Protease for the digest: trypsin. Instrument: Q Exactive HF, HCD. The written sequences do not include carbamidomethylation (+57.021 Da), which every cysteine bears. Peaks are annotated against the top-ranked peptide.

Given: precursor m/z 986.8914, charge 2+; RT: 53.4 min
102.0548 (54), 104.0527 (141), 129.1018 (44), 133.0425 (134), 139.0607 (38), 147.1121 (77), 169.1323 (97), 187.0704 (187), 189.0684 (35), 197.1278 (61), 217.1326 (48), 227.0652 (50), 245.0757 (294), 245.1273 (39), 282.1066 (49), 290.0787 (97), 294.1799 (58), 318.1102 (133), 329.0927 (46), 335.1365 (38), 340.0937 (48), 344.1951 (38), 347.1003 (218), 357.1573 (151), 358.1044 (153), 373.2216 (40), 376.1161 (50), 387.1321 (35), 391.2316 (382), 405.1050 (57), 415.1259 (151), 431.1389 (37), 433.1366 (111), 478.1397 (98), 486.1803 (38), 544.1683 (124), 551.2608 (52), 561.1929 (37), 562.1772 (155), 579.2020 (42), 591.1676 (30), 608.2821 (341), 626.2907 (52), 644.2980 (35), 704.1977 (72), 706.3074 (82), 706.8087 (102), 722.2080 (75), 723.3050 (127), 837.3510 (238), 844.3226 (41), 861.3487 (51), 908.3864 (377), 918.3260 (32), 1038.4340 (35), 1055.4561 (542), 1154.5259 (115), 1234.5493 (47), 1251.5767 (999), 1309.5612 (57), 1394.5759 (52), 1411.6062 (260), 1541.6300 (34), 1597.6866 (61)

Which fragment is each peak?
- y11, 1251.5767
- y9, 1055.4561
- y3, 391.2316
- y8, 908.3864
- y5, 608.2821
- b2, 245.0757
- y12, 1411.6062
- y7, 837.3510
- int. GEC, 347.1003
- int. GE, 187.0704
- b5, 562.1772
- b3-H2O, 358.1044
- int. CPV, 357.1573
- b4-H2O, 415.1259
- Imm-M, 104.0527
- Imm-C(cam), 133.0425
- int. MGE, 318.1102
- y6, 723.3050
- b5-H2O, 544.1683
- y10, 1154.5259
- b4, 433.1366
- y12++ M+1, 706.8087
- int. MGEC, 478.1397
- int. EC, 290.0787
- int. PV-CO, 169.1323
- y12++, 706.3074
- y1, 147.1121
- b6, 722.2080
- b6-H2O, 704.1977
- int. PV, 197.1278
- y2, 294.1799
- a1, 102.0548
- y4, 551.2608
- y11++, 626.2907
- y12-NH3, 1394.5759
- b3, 376.1161
- b2-H2O, 227.0652
- int. PF-CO, 217.1326
- y11-NH3, 1234.5493
- int. GEC-H2O, 329.0927
- y1-H2O, 129.1018
- y3-H2O, 373.2216
- int. PF, 245.1273
- int. PVF, 344.1951
- int. ECP, 387.1321
- y9-NH3, 1038.4340
- int. PVFAND, 644.2980
- int. MG, 189.0684
- b8, 918.3260

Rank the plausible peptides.
EDMGECPVFANDGCPFK (prob. 0.99)

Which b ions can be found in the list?
b2, b3, b4, b5, b6 and b8.

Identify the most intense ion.
m/z 1251.5767 is identified as y11, representing the last 11 residues (PVFANDGCPFK), charge 1+.